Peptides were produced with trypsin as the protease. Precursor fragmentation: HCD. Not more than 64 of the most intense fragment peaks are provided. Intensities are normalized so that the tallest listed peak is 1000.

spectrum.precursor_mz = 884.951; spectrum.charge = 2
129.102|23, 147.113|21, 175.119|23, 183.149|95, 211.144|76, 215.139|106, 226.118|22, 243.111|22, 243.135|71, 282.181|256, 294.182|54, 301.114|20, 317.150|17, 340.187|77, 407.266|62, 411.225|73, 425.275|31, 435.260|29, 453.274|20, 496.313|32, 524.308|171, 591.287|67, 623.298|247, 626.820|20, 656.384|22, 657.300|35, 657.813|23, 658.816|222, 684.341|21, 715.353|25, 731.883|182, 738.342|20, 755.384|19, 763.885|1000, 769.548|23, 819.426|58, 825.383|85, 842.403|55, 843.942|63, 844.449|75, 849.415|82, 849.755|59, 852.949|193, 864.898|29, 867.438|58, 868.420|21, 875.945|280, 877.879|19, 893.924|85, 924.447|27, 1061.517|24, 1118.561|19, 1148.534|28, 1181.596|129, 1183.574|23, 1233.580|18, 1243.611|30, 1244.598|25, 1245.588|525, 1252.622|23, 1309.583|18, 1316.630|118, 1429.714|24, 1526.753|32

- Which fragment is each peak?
  y1 175.119 | internal LP-CO 183.149 | internal LP 211.144 | a2 215.139 | b2 243.135 | internal PIA 282.181 | b3 340.187 | a4 425.275 | b4-H2O 435.260 | b4 453.274 | a5 496.313 | b5 524.308 | y11++ 623.298 | y12-CH4SO++ 626.820 | y12++ 658.816 | y13++ 715.353 | y14-CH4SO++ 731.883 | y14++ 763.885 | y7 825.383 | prec-CH4SO++ 852.949 | prec-H2O++ 875.945 | y8 924.447 | y9 1061.517 | y10 1148.534 | y11-CH4SO 1181.596 | y11 1245.588 | y12-CH4SO 1252.622 | y12 1316.630 | y13 1429.714 | y14 1526.753

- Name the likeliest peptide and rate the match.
  * ELPIAPSHVIEM[Oxidation]SSSR, very high

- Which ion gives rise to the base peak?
  It is y14++ at m/z 763.885: the last 14 residues (PIAPSHVIEMSSSR), charge 2+.

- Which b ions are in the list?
  b2, b3, b4 and b5.

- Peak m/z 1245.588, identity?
  The annotation at m/z 1245.588 is y11, which stands for the last 11 residues (PSHVIEMSSSR), charge 1+.